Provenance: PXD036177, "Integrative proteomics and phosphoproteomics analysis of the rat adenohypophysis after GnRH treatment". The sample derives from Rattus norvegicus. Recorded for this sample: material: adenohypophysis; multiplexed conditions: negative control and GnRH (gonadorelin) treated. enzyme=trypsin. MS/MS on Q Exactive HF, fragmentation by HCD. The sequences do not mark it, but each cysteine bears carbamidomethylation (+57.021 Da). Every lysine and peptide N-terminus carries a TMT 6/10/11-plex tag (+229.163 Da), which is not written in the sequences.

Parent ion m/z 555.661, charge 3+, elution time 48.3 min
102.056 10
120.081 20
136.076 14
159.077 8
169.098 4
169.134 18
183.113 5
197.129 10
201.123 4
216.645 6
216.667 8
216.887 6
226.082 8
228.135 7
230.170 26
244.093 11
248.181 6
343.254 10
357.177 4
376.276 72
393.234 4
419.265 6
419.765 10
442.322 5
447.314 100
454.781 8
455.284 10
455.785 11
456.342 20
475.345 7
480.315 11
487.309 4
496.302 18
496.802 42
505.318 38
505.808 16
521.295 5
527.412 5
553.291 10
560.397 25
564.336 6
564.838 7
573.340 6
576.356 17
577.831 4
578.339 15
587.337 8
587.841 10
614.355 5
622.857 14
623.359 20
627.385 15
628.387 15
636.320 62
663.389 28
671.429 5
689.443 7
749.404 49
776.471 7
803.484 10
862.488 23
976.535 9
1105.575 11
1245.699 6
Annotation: y1 at 376.276; y2 at 447.314; y3 at 560.397; y4 at 689.443; y5 at 803.484; b1 at 393.234; b2 at 521.295; b3 at 636.320; b4 at 749.404; b5 at 862.488; b6 at 976.535; b7 at 1105.575; y4-H2O at 671.429; y8-NH3^2 at 564.336; internal LN at 228.135; internal QD at 244.093; internal QDI at 357.177; E immonium at 102.056; Y immonium at 136.076; whole tag at 230.170; y8-NH3^2+i at 564.838
Proposed peptide: YQDILNEIAK, probability 99%
Modifications: only the fixed ones
Elemental formula: C70[13C]8H127N15[15N]2O22
Theoretical neutral mass: 1663.9551 Da
Intensity explained: 48%
Bonds covered: 9 of 9
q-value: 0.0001
From protein: IQ motif containing GTPase activating protein 2 (Iqgap2, A0A8I6AM38)
Protein positions: 1393-1402
Taxon: Rattus norvegicus
Measured neutral mass: 1663.961 Da
Order not fixed by the main ion series: none
Probably mixed in: IHFPLATYAPVISAEK (4+, m/z 554.58): b2 at 480.315; y2 at 505.318; y3 at 576.356; b3 at 627.385; y4 at 663.389; y5 at 776.471